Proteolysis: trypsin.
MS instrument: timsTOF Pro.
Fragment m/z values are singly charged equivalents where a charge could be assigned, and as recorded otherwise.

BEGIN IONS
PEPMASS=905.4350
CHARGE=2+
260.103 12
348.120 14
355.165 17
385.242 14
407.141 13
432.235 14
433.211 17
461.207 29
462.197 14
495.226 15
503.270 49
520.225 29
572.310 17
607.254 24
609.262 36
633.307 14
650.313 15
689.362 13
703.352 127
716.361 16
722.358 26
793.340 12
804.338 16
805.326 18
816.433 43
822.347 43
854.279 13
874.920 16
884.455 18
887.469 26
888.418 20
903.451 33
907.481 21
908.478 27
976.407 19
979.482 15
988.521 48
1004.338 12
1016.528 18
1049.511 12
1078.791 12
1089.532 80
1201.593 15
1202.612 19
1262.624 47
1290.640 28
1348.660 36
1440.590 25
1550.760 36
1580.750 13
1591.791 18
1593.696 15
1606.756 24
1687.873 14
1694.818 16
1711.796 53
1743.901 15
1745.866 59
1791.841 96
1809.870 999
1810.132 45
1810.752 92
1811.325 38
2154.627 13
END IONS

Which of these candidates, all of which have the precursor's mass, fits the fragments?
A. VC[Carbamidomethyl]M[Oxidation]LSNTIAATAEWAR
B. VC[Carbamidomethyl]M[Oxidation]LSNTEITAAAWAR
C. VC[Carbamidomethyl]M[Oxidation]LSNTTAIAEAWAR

VC[Carbamidomethyl]M[Oxidation]LSNTTAIAEAWAR, choice C.

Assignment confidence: 99%
Explained peaks:
y(3)+ +WAR: 432.235
y(4)+ +A: 503.270
y(6)+ +AE: 703.352
y(7)+ +I: 816.433
y(8)+ +A: 887.469
y(9)+ +T: 988.521
y(12)+ +SNT: 1290.640
y(14)+ +M[Oxidation]L: 1550.760
b(2)+ +VC[Carbamidomethyl]: 260.103
b(3)+ +M[Oxidation]: 407.141
b(4)+ +L: 520.225
b(5)+ +S: 607.254
b(7)+ +NT: 822.347
b(7)-H2O+: 804.338
b(7)-NH3+: 805.326
b(9)-H2O+: 976.407